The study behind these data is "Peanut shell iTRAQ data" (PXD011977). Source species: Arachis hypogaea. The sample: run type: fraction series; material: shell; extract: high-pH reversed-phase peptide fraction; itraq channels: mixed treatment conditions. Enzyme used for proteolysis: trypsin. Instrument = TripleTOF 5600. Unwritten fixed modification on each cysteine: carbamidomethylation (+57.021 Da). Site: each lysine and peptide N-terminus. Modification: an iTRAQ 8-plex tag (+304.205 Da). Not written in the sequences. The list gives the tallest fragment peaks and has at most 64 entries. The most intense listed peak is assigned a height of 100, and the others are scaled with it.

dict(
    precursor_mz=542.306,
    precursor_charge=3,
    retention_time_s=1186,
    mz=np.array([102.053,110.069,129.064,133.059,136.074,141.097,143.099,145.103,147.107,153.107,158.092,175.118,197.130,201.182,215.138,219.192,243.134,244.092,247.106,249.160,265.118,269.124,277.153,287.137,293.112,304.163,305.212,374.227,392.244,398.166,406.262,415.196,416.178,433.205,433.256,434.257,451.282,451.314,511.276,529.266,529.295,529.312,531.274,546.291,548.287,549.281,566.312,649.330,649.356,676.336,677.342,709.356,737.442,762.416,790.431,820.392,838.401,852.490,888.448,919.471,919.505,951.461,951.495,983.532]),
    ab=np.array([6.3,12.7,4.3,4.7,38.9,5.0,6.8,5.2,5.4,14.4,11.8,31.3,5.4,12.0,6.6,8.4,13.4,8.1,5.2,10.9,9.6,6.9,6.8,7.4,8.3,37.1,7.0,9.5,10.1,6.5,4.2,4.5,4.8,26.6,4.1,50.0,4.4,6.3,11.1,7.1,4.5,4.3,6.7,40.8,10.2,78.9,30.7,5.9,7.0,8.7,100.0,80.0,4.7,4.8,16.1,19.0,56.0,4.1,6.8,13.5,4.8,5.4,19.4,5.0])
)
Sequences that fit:
1) SHLMDLLHAQR (55%)
Neutral mass: 1623.896 Da
Fragment matches: 110.069 H immonium, 158.092 y1-17, 175.118 y1, 305.212 whole tag, 392.244 b1, 511.276 y4, 529.295 b2, 737.442 y6, 888.448 b5, 983.532 b6-18